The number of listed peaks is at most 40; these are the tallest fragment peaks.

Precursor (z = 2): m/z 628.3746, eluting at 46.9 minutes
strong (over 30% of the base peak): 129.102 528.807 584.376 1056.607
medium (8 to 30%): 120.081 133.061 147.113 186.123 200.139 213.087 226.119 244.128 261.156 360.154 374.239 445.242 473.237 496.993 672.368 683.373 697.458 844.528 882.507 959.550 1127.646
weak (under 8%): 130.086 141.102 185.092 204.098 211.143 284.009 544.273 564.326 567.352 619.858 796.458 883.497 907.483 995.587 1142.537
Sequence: KAPDFLPLLNK
Probability: 99%
Runners-up: n/a
Cleavages seen: 9 of 10; Taxon: Homo sapiens; Measured neutral mass: 1254.735 Da
Peak assignments:
120.08 → immonium F
129.10 → y1-H2O
130.09 → y1-NH3
147.11 → y1
185.09 → internal-PD-CO
200.14 → b2
211.14 → internal-LP
213.09 → internal-PD
244.13 → y2-NH3
261.16 → y2
360.15 → internal-PDF
374.24 → y3
473.24 → internal-PDFL
528.81 → y9²⁺
564.33 → y10²⁺
567.35 → y5-NH3
584.38 → y5
619.86 → precursor-NH3²⁺
672.37 → b6
683.37 → internal-PDFLPL
697.46 → y6
844.53 → y7
882.51 → b8
959.55 → y8
995.59 → b9
1056.61 → y9
1127.65 → y10

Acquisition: The biological source of the sample is Homo sapiens. Ions fragmented via HCD.